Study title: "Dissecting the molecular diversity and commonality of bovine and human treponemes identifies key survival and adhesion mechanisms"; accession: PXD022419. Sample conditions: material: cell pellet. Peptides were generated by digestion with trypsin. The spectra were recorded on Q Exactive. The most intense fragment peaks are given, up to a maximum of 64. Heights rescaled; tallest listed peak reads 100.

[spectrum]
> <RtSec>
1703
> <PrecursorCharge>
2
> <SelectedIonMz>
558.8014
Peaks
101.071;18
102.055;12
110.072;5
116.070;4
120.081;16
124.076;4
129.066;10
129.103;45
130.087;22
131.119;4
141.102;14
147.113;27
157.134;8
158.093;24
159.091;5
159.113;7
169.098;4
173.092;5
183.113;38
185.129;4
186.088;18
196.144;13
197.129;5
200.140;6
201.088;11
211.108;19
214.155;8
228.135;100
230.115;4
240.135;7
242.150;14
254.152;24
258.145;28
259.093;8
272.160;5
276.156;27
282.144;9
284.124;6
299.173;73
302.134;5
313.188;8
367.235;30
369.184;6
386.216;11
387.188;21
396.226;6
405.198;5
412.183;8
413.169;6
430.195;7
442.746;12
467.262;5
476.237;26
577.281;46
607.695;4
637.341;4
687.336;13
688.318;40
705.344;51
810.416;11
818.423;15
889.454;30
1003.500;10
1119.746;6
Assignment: INAIQTAEEK
Probability: 0.99
Other candidates: none
Mods: none; Formula: C47H81N13O18; Bond coverage: 9 of 9; Observed mass: 1115.588 Da; Stretches of unproven order: none
What each peak is: 101.071 imm Q, 102.055 imm E, 129.103 y1-H2O, 130.087 y1-NH3, 147.113 y1, 157.134 internal AI-CO, 158.093 internal NA-CO, 173.092 internal TA, 185.129 internal AI, 186.088 internal NA, 200.140 a2, 201.088 internal AE, 211.108 b2-NH3, 214.155 internal IQ-CO, 228.135 b2, 230.115 internal QT, 242.150 internal IQ, 258.145 y2-H2O, 259.093 internal EE, 276.156 y2, 282.144 b3-NH3, 284.124 internal TAE-H2O, 299.173 b3, 302.134 internal TAE, 313.188 internal AIQ, 387.188 y3-H2O, 405.198 y3, 430.195 internal QTAE, 476.237 y4, 577.281 y5, 687.336 y6-H2O, 688.318 y6-NH3, 705.344 y6, 818.423 y7, 1003.500 y9